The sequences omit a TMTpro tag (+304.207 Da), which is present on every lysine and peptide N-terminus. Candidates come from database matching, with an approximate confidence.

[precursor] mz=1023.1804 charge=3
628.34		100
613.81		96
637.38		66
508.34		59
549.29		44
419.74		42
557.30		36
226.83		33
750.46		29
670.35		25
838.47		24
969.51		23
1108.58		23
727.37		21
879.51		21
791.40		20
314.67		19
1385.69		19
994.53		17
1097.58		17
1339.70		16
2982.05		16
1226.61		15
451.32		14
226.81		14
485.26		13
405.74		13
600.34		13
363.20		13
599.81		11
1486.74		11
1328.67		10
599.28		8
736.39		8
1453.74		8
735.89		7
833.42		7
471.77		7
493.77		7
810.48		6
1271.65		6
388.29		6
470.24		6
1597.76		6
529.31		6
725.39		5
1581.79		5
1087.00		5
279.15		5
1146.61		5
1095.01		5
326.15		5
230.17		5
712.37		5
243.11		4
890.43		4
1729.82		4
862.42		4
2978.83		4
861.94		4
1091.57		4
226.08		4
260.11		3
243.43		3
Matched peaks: b3 = 628.34, b8++ = 613.81, y3 = 637.38, y2 = 508.34, b7++ = 549.29, b5++ = 419.74, b2 = 557.30, y4 = 750.46, b9++ = 670.35, b5 = 838.47, b6 = 969.51, y7 = 1108.58, b10++ = 727.37, y5 = 879.51, b11++ = 791.40, b3++ = 314.67, y10 = 1385.69, y6 = 994.53, b7 = 1097.58, b9 = 1339.70, b8 = 1226.61, y1 = 451.32, b6++ = 485.26, a3 = 600.34, b4++ = 363.20, y11 = 1486.74, y9 = 1328.67, internal-PLMQE = 599.28, b10 = 1453.74, b12-NH3++ = 833.42, a5 = 810.48, y8 = 1271.65, internal-PLMQ = 470.24, y12-NH3 = 1597.76, a2 = 529.31, b4 = 725.39, b11 = 1581.79, b2++ = 279.15, b17++ = 1095.01, internal-PLMQEI = 712.37, internal-NQ = 243.11, b14-NH3++ = 890.43, internal-MQ = 260.11
Suggested sequence: DHAPLMQEINQTGGYNDEIEGK - 0.99
PTMs: only the fixed ones; Molecular formula: C119[13C]14H209N31[15N]4O45S; Mass error: -0.6 ppm; Bonds covered: 20 of 21; Observed mass: 3066.519 Da; Stretches of unproven order: D1-H2

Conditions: Digestion: trypsin. The measurements were made on Orbitrap Fusion Lumos.